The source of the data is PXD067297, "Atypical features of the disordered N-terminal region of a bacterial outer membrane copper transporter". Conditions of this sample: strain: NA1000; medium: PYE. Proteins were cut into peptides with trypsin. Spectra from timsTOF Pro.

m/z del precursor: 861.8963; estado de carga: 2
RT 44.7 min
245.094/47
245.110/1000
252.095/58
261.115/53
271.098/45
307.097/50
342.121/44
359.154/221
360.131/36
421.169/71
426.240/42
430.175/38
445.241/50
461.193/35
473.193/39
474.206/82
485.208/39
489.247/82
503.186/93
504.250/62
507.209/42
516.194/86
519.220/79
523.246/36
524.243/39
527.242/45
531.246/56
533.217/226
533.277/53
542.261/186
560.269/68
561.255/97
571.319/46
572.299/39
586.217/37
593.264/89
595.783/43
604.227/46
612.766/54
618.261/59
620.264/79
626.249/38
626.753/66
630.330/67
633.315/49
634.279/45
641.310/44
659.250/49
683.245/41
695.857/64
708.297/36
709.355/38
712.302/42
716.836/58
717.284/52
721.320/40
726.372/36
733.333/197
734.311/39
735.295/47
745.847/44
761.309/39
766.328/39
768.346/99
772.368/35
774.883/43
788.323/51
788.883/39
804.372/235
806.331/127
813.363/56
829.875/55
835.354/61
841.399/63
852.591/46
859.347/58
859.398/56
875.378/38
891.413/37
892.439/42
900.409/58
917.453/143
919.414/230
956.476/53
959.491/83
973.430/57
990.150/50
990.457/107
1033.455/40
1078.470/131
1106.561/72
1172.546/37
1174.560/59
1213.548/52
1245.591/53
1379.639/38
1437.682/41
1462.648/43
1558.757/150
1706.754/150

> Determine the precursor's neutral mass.
The expression (m/z − 1.00728) × 2 evaluates to 1721.778 Da.

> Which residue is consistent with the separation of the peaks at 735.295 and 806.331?
Gap 71.036: alanine (A), residue mass 71.037.

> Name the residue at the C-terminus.
The residue is glutamate (E).

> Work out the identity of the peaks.
y2 +PE (245.110), y3 +N (359.154), y5 +SS (533.217), y7 +SL (733.333), y8 +A (804.372), y9 +L (917.453), b5 (473.193), b6 +F (620.264), b7 +D (735.295), b8 +A (806.331), b9 +L (919.414), b10 +A (990.457), y3-NH3 (342.121), y5-NH3 (516.194), y9-NH3 (900.409), b7-H2O (717.284), b8-H2O (788.323), b10-NH3 (973.430), b12-H2O (1172.546), a9 (891.413)

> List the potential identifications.
TDAQGFDALASLSSNPE, secure

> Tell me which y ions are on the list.
y2, y3, y5, y7, y8 and y9.

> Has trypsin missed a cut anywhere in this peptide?
None.

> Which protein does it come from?
Small ribosomal subunit protein uS9 (rpsI, B8H554), residues 2 to 18.

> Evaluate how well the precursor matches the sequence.
Taking 861.8945 as the calculated m/z, the error equals +2.1 ppm.